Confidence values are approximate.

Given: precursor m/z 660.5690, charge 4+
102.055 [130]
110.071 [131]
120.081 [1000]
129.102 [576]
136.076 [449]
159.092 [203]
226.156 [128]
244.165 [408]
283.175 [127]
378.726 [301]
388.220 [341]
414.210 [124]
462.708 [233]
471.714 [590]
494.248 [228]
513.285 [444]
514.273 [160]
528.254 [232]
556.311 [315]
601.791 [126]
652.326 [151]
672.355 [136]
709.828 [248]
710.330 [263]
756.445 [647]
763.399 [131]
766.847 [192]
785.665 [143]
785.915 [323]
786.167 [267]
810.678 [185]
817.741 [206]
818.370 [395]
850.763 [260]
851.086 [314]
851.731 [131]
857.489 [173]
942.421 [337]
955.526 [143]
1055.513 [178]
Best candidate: EARHWFDIFTDNCFTPGKMVPK
Est. probability: 0.99
PTMs: none | Calculated monoisotopic mass: 2638.2461 Da | Precursor mass error: +0.3 ppm | Intensity explained: 62% | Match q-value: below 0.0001 | Protein match: N-acylglucosamine 2-epimerase (Amuc_1947, B2UNP4) | Residues: 143-164
Annotated peaks: 120.081 immonium F, 756.445 y7, 471.714 b7(2+), 129.102 y1-18, 513.285 internal PGKMV, 244.165 y2, 942.421 b7, 378.726 y7(2+), 710.330 b11(2+) isotope, 709.828 b11(2+), 462.708 b7-18(2+), 528.254 b8(2+), 494.248 b4, 159.092 immonium W, 766.847 b12(2+), 1055.513 b8, 857.489 y8, 110.071 immonium H, 102.055 a1, 226.156 y2-18, 283.175 internal PGK, 601.791 b9(2+)

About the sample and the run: The biological material was derived from Akkermansia muciniphila ATCC BAA-835. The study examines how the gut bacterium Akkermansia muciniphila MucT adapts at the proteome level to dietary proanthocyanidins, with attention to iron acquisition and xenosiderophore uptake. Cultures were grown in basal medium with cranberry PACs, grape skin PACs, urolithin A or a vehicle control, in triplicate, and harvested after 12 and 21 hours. Conditions of this sample: strain: MucT (ATCC BAA-835); material: cells; medium: basal medium; treatment: vehicle control; time: 21 h. Proteins were subjected to digestion with trypsin. Which instrument and fragmentation? Orbitrap Exploris 480 and HCD.